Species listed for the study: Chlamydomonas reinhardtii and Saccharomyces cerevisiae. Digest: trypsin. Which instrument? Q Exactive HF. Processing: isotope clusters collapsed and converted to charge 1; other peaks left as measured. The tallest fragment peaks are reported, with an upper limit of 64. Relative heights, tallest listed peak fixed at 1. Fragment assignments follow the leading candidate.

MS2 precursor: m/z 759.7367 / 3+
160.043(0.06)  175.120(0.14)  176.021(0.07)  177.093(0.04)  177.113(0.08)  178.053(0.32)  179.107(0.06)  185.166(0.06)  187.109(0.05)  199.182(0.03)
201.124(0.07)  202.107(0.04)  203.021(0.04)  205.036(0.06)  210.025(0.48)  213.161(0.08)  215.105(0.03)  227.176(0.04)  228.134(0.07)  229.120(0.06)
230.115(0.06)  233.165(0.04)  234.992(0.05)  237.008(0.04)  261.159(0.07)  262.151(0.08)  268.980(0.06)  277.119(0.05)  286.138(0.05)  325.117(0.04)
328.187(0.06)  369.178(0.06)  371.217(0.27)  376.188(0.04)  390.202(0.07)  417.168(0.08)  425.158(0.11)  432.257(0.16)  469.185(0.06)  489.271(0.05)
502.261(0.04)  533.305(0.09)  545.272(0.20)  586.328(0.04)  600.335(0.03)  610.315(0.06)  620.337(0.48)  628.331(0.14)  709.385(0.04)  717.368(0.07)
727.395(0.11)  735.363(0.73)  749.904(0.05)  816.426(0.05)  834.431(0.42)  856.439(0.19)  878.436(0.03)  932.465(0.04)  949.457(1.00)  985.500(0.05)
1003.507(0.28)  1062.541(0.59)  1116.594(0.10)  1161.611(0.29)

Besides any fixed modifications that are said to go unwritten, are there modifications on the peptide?
None.

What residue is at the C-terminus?
Arginine, i.e. R.

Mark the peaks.
y1: 175.120
y2: 262.151
y4: 432.257
y5: 533.305
y6: 620.337
y7: 735.363
y8: 834.431
y9: 949.457
y10: 1062.541
y11: 1161.611
b3: 286.138
b6: 628.331
b7: 727.395
b8: 856.439
b9: 1003.507
b10: 1116.594
y8-H2O: 816.426
b4-H2O: 369.178
b6-H2O: 610.315
b7-H2O: 709.385
b9-H2O: 985.500
a6: 600.335
internal LV-CO: 185.166
internal DV-CO: 187.109
internal VT: 201.124
internal LV: 213.161
internal DV: 215.105
internal VE: 229.120
internal TQ: 230.115
internal FI-CO: 233.165
internal FI: 261.159
internal EF: 277.119
internal VLD: 328.187
internal VEF: 376.188
internal EFI: 390.202
internal LVEF: 489.271

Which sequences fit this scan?
ADVTQLVEFIVLDVDSTGISR (confident)

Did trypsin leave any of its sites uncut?
The peptide contains none.

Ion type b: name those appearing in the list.
b3, b6, b7, b8, b9 and b10.

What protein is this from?
60S ribosomal export protein NMD3 (NMD3, P38861, Saccharomyces cerevisiae), residues 310 to 330.

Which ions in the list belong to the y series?
y1, y2, y4, y5, y6, y7, y8, y9, y10 and y11.